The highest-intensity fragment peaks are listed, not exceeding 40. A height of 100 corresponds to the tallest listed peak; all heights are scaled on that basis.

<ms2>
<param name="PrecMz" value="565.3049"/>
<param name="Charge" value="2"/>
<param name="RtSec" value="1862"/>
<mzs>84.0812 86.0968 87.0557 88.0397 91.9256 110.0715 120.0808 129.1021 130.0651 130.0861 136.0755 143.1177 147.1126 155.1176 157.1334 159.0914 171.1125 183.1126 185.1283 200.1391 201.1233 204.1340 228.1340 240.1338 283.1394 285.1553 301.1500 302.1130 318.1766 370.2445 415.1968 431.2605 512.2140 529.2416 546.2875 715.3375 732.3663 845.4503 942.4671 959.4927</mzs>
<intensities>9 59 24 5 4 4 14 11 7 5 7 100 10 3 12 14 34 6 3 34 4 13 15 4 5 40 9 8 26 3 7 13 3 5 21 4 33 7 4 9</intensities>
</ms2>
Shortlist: {"GINLWDINGK": "confident, 99%"}
Modified residues: none; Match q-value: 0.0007; Protein match: Acetylornithine aminotransferase (argD, A3DGK8); Location: 31-40; Protein's organism: Acetivibrio thermocellus
Interpreted peaks: immonium K-NH3 = 84.0812 | immonium L/I = 86.0968 | immonium N = 87.0557 | immonium D = 88.0397 | y1-H2O = 129.1021 | y1-NH3 = 130.0861 | a2 = 143.1177 | y1 = 147.1126 | immonium W = 159.0914 | b2 = 171.1125 | int(IN-CO) = 200.1391 | y2 = 204.1340 | int(IN) = 228.1340 | b3 = 285.1553 | y3-NH3 = 301.1500 | int(WD) = 302.1130 | y3 = 318.1766 | int(LWD) = 415.1968 | y4 = 431.2605 | int(NLWD) = 529.2416 | y5 = 546.2875 | y6-NH3 = 715.3375 | y6 = 732.3663 | y7 = 845.4503 | y8-NH3 = 942.4671 | y8 = 959.4927

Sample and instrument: Sample conditions: organism: SEM1b microbial consortium (Ruminiclostridium thermocellum, Coprothermobacter proteolyticus, Methanothermobacter thermautotrophicus and others); material: cells from culture; medium: spruce cellulose medium; time: 13 h. Proteolysis: trypsin. Note that the data were acquired on Q Exactive with HCD fragmentation.